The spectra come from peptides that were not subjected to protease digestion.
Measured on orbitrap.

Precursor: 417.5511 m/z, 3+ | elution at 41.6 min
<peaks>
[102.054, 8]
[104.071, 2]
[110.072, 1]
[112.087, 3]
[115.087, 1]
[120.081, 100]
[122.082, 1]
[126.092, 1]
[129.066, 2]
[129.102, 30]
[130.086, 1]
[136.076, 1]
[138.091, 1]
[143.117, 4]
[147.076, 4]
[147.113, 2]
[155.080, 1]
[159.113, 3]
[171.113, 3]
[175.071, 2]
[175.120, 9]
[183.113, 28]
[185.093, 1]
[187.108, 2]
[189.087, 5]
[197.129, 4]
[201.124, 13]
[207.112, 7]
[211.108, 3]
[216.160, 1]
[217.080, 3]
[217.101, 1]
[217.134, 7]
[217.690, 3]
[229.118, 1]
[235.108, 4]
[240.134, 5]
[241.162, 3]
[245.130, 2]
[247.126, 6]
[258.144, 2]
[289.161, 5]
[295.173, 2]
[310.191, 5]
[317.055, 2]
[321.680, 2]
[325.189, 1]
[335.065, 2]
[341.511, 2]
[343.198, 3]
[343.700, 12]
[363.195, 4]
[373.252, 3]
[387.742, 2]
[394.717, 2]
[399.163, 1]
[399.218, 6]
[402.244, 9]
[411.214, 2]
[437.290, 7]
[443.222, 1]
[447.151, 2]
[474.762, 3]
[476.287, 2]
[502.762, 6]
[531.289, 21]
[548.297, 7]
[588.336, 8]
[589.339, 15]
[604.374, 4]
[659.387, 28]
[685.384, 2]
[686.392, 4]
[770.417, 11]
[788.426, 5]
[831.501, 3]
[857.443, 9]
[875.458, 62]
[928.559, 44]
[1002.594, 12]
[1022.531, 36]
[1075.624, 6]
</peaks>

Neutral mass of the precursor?
1249.631 Da, calculated as (m/z − 1.00728) × 3.

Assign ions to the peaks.
175.120,y1
289.161,y2
402.244,y3
531.289,y4
659.387,y5
788.426,y6
394.717,y6^2
875.458,y7
1022.531,y8
341.511,y8^3
229.118,b2
321.680,y5-17^2
770.417,y6-18
857.443,y7-18
502.762,y8-18^2
211.108,b2-18
102.054,a1
201.124,a2
189.087,SE-28 internal
207.112,FS-28 internal
217.080,SE internal
235.108,FS internal
240.134,EK-18 internal
258.144,EK internal
112.087,immonium R-17
120.081,immonium F

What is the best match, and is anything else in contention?
EVFSEKELNR (prob. 0.99)